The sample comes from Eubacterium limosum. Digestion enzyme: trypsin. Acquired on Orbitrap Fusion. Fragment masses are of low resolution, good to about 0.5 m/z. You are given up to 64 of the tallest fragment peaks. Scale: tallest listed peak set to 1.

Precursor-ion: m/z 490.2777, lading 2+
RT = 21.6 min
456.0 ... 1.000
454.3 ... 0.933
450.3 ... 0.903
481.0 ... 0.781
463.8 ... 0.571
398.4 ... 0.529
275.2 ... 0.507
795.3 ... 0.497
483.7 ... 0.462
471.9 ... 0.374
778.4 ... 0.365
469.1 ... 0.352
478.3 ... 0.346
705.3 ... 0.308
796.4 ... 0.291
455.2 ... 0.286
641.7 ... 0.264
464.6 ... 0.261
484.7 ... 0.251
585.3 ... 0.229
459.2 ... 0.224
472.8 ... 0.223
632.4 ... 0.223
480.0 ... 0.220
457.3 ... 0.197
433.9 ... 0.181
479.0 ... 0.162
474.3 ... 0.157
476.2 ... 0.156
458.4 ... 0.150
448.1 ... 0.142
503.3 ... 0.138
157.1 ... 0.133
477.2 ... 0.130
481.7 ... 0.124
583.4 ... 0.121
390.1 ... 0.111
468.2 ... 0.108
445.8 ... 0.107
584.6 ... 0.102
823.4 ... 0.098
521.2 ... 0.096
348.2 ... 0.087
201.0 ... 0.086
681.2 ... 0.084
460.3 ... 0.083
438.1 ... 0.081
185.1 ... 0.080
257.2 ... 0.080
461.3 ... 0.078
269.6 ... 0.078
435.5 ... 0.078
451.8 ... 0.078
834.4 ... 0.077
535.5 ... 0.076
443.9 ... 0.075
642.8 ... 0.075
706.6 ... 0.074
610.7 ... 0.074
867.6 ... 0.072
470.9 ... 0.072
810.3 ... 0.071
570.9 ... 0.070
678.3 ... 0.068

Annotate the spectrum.
275.2 (y2 +KK), 390.1 (y3 +D), 503.3 (y4 +I), 632.4 (y5 +E), 795.3 (y6 +Y), 398.4 (y6²⁺), 433.9 (y7²⁺ +A), 185.1 (b2 +LA), 348.2 (b3 +Y), 705.3 (b6 +EID), 257.2 (y2-H2O), 459.2 (b4-H2O), 157.1 (a2), 481.0 (p-H2O²⁺), 460.3 (b4-H2O 13C), 796.4 (y6 13C)

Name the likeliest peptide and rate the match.
1. LAYEIDKK 99%

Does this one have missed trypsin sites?
1 altogether: after K7.

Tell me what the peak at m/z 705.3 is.
m/z 705.3 is due to b6, that is, the first 6 residues (LAYEID), charge 1+.

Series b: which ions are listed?
b2, b3 and b6.